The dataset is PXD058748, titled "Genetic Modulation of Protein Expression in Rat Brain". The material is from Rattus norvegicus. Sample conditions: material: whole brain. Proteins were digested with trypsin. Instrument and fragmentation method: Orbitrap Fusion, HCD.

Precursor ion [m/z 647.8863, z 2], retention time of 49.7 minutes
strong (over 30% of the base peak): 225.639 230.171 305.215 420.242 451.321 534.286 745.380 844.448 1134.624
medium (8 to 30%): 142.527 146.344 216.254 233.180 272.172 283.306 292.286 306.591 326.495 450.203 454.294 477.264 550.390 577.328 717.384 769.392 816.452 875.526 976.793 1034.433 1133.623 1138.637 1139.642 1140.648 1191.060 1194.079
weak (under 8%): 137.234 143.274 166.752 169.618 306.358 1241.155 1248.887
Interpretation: [TMTpro]-DGGPNVK[TMTpro] 0.90
Modifications: a TMTpro tag on the N-terminus and a TMTpro tag on K7
Elemental formula: C44[13C]14H97N11[15N]4O17
Calculated mass: 1293.7538 Da
Share of listed intensity explained: 41%
Cleavages seen: 5 of 6
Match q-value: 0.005
Precursor neutral mass: 1293.758 Da
Order not fixed by the main ion series: P4-N5
Annotated peaks:
intact tag	305.215
b1	420.242
y1	451.321
b2	477.264
b3	534.286
y2	550.390
a5	717.384
b5	745.380
a6	816.452
b6	844.448
y6	875.526